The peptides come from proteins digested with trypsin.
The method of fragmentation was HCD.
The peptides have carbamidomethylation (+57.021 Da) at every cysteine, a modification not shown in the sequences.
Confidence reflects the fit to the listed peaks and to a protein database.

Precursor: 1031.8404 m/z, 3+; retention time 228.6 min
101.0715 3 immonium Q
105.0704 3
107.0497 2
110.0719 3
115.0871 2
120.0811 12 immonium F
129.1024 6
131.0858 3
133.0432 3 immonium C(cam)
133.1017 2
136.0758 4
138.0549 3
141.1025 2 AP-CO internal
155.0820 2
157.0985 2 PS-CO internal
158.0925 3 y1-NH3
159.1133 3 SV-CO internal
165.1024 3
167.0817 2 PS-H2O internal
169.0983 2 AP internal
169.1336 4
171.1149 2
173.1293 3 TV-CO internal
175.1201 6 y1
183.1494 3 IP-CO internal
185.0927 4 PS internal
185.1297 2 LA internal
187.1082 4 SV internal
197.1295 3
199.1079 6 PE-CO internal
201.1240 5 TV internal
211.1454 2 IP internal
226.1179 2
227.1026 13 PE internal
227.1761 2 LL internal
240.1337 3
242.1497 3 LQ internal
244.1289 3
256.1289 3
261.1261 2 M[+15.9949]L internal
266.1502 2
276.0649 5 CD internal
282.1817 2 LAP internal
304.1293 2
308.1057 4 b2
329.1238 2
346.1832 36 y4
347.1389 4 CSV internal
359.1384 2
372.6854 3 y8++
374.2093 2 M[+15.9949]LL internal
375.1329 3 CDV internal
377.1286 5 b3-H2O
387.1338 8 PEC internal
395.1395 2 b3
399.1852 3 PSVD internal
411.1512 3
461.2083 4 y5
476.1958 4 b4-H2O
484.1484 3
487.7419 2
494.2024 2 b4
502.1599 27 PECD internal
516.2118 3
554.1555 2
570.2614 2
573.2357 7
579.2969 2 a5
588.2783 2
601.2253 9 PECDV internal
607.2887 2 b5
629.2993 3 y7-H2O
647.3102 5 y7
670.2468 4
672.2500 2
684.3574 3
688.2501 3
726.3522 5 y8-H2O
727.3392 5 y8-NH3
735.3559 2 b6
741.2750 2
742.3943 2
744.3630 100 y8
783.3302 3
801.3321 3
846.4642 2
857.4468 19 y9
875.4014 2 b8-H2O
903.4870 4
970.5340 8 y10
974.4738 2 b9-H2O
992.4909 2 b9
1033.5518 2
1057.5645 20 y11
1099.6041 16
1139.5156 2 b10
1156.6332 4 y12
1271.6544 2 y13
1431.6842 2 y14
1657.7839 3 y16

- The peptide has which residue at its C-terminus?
  Arginine [R].

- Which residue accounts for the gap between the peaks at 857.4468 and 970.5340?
  The separation is 113.0872, consistent with leucine or isoleucine (L/I) at residue mass 113.0841.

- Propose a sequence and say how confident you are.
  FCSVLQGTVM[+15.9949]LLAPECDVSLIPSVDGGGR
Match probability: 99%

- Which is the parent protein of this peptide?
  Hexokinase-3 (HK3, P52790), residues 436 to 464.

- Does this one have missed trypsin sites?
  No site was missed.

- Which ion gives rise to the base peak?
  You are looking at y8 at m/z 744.3630, which corresponds to the last 8 residues (PSVDGGGR), charge 1+.

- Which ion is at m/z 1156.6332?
  Peak at m/z 1156.6332, assigned y12: the last 12 residues (VSLIPSVDGGGR), charge 1+.